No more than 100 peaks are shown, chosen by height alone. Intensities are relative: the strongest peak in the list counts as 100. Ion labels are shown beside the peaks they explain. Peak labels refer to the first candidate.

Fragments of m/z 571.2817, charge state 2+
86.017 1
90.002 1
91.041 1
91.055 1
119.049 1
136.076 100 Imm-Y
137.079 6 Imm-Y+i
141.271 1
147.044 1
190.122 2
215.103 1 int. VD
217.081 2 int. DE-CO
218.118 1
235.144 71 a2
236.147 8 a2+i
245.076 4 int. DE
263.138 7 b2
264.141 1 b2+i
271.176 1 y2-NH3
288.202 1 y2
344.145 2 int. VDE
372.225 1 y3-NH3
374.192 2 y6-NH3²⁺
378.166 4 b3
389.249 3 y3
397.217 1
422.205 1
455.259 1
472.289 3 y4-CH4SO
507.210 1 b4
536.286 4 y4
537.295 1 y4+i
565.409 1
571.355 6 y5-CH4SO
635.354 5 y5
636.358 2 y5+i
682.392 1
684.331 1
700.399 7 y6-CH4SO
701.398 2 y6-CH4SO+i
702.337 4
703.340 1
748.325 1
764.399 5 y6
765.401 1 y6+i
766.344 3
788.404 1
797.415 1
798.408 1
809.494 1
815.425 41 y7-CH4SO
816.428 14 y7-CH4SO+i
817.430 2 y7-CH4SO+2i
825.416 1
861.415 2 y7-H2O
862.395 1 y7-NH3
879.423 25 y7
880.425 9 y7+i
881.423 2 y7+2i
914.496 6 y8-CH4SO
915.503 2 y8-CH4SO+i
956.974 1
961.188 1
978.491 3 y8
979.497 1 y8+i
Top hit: YVDEVM[Oxidation]TRL (confidence 99%)
Molecular formula: C49H80N12O17S | Calculated mass: 1140.5485 Da | Mass error: +0.3 ppm | Cleavages seen: 7 of 8 | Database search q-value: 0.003 | Taxon: Homo sapiens | Precursor neutral mass: 1140.549 Da

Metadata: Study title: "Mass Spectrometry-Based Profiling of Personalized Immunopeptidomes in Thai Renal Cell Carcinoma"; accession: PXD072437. Sample organism: Homo sapiens. Experimental condition: material: kidney tumour tissue; clinical group: renal cell carcinoma; extract: HLA class I immunopeptides (W6/32 immunoprecipitation); fraction: 4. The peptides were not produced by a protease digestion step. The spectra were recorded on Q Exactive HF.